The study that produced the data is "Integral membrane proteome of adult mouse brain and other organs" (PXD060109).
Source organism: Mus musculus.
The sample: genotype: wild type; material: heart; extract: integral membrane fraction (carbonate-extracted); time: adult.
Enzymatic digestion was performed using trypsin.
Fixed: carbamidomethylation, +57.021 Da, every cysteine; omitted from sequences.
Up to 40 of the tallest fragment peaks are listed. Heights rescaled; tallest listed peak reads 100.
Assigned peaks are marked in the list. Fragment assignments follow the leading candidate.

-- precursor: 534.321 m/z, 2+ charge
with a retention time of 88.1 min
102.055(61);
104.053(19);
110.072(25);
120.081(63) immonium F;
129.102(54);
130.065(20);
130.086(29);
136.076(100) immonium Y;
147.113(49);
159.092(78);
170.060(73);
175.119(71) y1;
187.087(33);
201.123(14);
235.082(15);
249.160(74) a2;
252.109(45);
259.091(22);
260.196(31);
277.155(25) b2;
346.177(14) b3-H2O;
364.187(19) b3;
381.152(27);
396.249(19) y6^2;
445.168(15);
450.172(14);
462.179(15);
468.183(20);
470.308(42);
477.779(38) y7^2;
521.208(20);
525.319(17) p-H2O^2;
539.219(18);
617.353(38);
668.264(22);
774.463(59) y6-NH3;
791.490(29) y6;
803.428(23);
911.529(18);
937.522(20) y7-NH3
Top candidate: LYSLLFRR - high, 95%
Calculated monoisotopic mass: 1066.6287 Da
Share of listed intensity explained: 40%
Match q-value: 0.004
Protein match: Cytochrome b-c1 complex subunit 9 (Uqcr10, Q8R1I1)
Protein positions: 10-17
Species: Mus musculus
Stretches of unproven order: L4-R7